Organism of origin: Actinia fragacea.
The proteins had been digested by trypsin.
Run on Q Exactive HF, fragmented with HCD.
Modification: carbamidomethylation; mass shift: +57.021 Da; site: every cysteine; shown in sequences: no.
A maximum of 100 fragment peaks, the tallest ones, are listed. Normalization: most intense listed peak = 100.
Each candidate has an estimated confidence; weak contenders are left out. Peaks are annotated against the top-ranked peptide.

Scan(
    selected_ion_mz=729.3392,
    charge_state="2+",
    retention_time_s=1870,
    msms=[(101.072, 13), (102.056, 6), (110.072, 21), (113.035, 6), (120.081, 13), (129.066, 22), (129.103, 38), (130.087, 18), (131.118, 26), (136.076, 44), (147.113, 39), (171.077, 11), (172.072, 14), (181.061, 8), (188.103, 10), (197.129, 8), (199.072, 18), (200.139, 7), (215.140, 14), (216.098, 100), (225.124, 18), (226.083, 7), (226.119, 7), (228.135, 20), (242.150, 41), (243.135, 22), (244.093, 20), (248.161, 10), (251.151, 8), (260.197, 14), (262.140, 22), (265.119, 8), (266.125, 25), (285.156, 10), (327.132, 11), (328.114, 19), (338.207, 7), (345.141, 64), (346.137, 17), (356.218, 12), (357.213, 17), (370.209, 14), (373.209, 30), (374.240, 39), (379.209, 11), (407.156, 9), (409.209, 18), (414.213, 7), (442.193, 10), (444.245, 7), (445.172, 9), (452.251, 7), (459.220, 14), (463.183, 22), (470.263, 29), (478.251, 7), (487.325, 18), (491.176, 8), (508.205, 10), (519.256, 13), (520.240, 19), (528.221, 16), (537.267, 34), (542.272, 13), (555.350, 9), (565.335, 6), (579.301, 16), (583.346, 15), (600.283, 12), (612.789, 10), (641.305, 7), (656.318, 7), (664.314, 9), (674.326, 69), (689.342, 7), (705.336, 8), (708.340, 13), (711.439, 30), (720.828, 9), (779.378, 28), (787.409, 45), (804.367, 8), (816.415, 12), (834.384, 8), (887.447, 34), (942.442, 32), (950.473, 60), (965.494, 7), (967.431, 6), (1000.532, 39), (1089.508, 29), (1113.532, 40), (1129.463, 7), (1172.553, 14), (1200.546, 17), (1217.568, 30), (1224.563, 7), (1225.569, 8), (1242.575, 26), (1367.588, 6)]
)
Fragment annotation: 101.072: imm. Q | 102.056: imm. E | 110.072: imm. H | 120.081: imm. F | 129.103: y1-H2O | 130.087: y1-NH3 | 136.076: imm. Y | 147.113: y1 | 188.103: a2 | 199.072: b2-NH3 | 216.098: b2 | 226.083: int(NE-H2O) | 244.093: int(NE) | 251.151: int(LH) | 262.140: y2 | 266.125: int(HQ) | 327.132: b3-H2O | 328.114: b3-NH3 | 345.141: b3 | 379.209: int(LHQ) | 407.156: int(NEY) | 409.209: y3 | 414.213: int(YLH) | 491.176: b4-NH3 | 508.205: b4 | 519.256: y4-H2O | 520.240: y4-NH3 | 528.221: int(HQFD) | 537.267: y4 | 542.272: int(YLHQ) | 612.789: y9-H2O++ | 656.318: y5-H2O | 674.326: y5 | 720.828: prec-NH3++ | 787.409: y6 | 950.473: y7 | 1113.532: y8 | 1224.563: y9-H2O | 1225.569: y9-H2O iso1 | 1242.575: y9
Assignment: TNEYYLHQFDK (0.99)
PTMs: none
Chemical formula: C67H92N16O21
Calculated mass: 1456.6623 Da
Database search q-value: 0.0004
Precursor neutral mass: 1456.664 Da
Order not shown by the fragments: T1-N2